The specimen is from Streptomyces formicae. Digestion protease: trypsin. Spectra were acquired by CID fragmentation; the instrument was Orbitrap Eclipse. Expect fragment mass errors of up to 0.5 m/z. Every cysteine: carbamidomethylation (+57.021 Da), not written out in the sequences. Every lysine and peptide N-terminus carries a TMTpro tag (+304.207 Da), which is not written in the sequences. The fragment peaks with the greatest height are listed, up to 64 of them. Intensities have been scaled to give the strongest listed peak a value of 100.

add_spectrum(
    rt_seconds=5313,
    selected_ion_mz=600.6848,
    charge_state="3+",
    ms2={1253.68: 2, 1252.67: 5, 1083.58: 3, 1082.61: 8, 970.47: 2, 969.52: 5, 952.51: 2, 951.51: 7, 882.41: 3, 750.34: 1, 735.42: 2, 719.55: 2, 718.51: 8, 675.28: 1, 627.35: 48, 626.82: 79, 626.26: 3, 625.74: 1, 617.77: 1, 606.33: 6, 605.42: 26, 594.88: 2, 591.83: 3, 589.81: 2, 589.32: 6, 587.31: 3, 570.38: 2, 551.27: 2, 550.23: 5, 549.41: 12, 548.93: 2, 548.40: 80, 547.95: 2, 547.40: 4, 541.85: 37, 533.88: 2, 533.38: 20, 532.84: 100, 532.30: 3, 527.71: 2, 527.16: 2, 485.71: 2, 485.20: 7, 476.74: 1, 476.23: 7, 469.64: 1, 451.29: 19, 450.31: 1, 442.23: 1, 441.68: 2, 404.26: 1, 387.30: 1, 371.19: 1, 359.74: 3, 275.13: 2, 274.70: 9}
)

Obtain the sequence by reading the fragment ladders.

The precursor ion at m/z 600.6848 carries charge 3+, so its neutral mass is 1799.033 Da.

With water plus a proton (19.018) as the starting point, the y ladder from the C-terminus reads:
y1 451.29: +432.27 = K(+304.21)
y2 548.40: +97.11 = P
y3 605.42: +57.02 = G
y4 718.51: +113.09 = L/I
Mass difference, last y ion to MH+: 1081.53 = a gap, not read here

b-ion ladder, read starting at the N-terminus, from a single proton (1.007):
b ion 735.42: +734.41 = a gap, not read here
b ion 882.41: +146.99 = F
b ion 969.52: +87.11 = S
b ion 1082.61: +113.09 = L/I
b ion 1252.67: +170.06 = possibly A + V, or G + L/I (order not shown)
MH+ - H2O - last b ion: 529.36 = possibly K(+304.21) + P (order not shown)

These singly charged ions give only part of the sequence: (734.41 Da)FSLLGPK. Leu and Ile weigh the same, so both are written L.

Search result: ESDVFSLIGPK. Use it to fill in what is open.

The gap of 734.41 is [+304.2071]-ESDV, calculated 734.377.
Total: 1799.033 Da calculated, 1799.033 Da from the precursor.

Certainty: very high, 98%
Ion assignments: 274.70 = y2++ | 359.74 = y4++ | 451.29 = y1+ | 476.23 = b6-H2O++ | 485.20 = b6++ | 533.38 = y7++ | 541.85 = b7++ | 548.40 = y2+ | 587.31 = y3-H2O+ | 589.32 = b8-H2O++ | 605.42 = y3+ | 606.33 = y3+ isotope | 626.82 = b9++ | 718.51 = y4+ | 719.55 = y4+ isotope | 735.42 = b4+ | 882.41 = b5+ | 951.51 = b6-H2O+ | 952.51 = b6-H2O+ isotope | 969.52 = b6+ | 970.47 = b6+ isotope | 1082.61 = b7+ | 1083.58 = b7+ isotope | 1252.67 = b9+ | 1253.68 = b9+ isotope